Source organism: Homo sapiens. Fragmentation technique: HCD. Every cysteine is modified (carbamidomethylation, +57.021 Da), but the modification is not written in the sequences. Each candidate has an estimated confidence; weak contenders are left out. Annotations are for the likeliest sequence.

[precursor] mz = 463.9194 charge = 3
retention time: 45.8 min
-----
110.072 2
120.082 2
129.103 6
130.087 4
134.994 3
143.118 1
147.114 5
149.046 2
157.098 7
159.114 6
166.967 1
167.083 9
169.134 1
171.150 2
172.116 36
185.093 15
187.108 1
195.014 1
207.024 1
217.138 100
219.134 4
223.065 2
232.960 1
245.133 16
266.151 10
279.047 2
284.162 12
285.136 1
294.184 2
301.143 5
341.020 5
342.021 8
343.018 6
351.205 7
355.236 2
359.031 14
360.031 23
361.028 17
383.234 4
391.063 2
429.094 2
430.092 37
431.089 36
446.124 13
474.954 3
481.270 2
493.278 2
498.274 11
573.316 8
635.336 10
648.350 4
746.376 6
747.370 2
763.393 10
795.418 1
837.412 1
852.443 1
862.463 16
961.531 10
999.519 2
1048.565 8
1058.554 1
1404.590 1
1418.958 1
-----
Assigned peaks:
217.138 → a2
862.463 → y7
245.133 → b2
185.093 → int. PS
284.162 → int. PSV
498.274 → y4
266.151 → int. PSV-H2O
635.336 → y5
961.531 → y8
763.393 → y6
167.083 → int. PS-H2O
573.316 → y10++
1048.565 → y9
157.098 → int. PS-CO
351.205 → y3
159.114 → int. SV-CO
129.103 → y1-H2O
147.114 → y1
130.087 → y1-NH3
648.350 → int. PSVVQH
383.234 → int. PSVV
110.072 → Imm-H
294.184 → y2
481.270 → y8++
120.082 → Imm-F
187.108 → int. SV
285.136 → int. HF
Best match: MLPSVVQHFGFK
Match confidence: confident
Next best: none close
Modifications: none
Formula: C66H100N16O15S
Precursor error: +6.4 ppm
Matched intensity: 54%
Backbone bonds with an ion: 10 of 11
Species: Homo sapiens
Observed mass: 1388.736 Da